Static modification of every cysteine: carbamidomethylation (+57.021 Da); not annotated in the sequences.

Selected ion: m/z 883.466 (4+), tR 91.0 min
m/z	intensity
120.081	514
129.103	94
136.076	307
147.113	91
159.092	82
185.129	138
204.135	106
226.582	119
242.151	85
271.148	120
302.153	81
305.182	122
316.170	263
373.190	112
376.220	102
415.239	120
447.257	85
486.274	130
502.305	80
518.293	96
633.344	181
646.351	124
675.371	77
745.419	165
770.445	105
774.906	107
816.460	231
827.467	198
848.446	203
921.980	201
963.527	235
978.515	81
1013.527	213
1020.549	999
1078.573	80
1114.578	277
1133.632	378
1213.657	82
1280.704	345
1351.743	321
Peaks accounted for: [(120.081, "imm F"), (129.103, "y1-H2O"), (136.076, "imm Y"), (147.113, "y1"), (770.445, "y7"), (774.906, "b14(2+)"), (827.467, "y8"), (848.446, "b15(2+)"), (921.980, "b16(2+)"), (978.515, "b17(2+)"), (1013.527, "y10"), (1114.578, "y11"), (1213.657, "y12")]
Assignment: EIKNGRLAMFAM(ox)LGFFIQAYVTGEGPVENLAK (about even); or EIKNGRLAM(ox)FAMLGFFIQAYVTGEGPVENLAK (about even)
Precursor neutral mass: 3529.835 Da
Likely interfering peptide: LAMVAFLGFAVQAAATGK (2+), giving b2 185.129, y2 204.135, y3 305.182, b3 316.170, y4 376.220, b4 415.239, y5 447.257, b5 486.274, y6 518.293, b6 633.344, y7 646.351, y8 745.419, y9 816.460, y10 963.527, y11 1020.549, y12 1133.632, y13 1280.704, y14 1351.743

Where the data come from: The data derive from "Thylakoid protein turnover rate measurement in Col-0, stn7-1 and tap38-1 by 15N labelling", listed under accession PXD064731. Species: Arabidopsis thaliana. Recorded for this sample: strain: Col-0; genotype: wild type; treatment: 15N metabolic labelling. Protein cleavage by trypsin. Instrument: Orbitrap Exploris 240, HCD.